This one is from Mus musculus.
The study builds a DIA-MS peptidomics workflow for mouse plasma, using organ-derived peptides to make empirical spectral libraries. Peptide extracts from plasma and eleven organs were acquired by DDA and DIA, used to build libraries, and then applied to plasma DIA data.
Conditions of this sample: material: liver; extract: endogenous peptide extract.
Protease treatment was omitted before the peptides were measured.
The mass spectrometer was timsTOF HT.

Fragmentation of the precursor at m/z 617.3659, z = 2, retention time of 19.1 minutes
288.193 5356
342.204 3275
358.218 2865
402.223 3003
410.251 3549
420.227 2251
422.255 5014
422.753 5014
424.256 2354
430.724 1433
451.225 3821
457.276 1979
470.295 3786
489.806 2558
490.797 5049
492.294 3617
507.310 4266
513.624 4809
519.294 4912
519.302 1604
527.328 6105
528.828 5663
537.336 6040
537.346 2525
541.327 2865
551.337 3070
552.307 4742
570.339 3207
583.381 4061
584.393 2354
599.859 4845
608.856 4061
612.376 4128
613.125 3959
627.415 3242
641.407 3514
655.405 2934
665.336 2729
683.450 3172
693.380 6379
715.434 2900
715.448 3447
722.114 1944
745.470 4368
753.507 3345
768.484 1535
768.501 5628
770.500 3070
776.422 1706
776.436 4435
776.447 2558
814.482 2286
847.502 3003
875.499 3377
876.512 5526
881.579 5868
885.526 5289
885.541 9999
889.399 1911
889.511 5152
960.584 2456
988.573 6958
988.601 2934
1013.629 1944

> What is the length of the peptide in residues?
11 amino acid residues.

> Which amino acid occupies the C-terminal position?
Asparagine, symbol N.

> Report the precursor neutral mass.
That works out to 1232.717 Da: (m/z − 1.00728) × 2.

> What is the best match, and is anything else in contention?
{"GYKAVKEVLLN": 0.99}

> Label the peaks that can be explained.
342.204 y3-NH3, 358.218 y6 2+, 420.227 b4, 470.295 int KEVL, 519.294 b5, 551.337 b10 2+, 608.856 precursor-NH3 2+, 715.434 y6, 776.436 b7, 847.502 a8, 875.499 b8, 885.541 y8, 960.584 a9, 988.573 b9, 1013.629 y9